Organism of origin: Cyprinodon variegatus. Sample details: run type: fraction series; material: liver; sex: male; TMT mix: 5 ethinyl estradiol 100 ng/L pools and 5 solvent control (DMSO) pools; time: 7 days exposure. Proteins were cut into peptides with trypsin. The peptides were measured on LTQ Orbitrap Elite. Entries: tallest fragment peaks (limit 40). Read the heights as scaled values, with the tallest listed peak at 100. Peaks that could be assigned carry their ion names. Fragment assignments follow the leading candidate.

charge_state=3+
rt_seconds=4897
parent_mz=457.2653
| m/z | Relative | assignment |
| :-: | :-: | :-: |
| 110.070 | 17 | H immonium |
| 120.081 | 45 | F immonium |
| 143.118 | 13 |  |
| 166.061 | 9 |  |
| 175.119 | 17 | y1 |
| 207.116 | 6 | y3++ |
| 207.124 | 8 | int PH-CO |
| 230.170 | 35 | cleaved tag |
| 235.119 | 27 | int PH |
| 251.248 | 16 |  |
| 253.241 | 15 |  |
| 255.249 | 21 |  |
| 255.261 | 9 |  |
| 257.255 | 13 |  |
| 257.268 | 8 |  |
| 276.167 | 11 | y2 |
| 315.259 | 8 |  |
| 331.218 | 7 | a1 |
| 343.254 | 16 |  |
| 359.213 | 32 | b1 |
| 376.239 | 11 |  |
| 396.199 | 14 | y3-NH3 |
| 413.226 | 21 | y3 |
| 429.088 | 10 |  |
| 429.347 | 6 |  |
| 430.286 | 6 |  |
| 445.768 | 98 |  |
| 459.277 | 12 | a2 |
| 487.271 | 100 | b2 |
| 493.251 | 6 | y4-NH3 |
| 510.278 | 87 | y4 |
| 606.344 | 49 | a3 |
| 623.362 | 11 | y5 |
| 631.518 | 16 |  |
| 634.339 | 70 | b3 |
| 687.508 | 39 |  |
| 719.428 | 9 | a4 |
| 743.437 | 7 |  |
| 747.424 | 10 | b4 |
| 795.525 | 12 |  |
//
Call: (tmt)-EQFILPHTR - secure, 99%
PTMs: a TMT 6/10/11-plex tag on the N-terminus | Chemical formula: C60[13C]4H101N16[15N]O16 | Error: +1.7 ppm | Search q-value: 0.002 | Species: Cyprinodon variegatus | Precursor neutral mass: 1368.774 Da | Cleavage: one end was not made by the enzyme | Residues the ladder does not order: none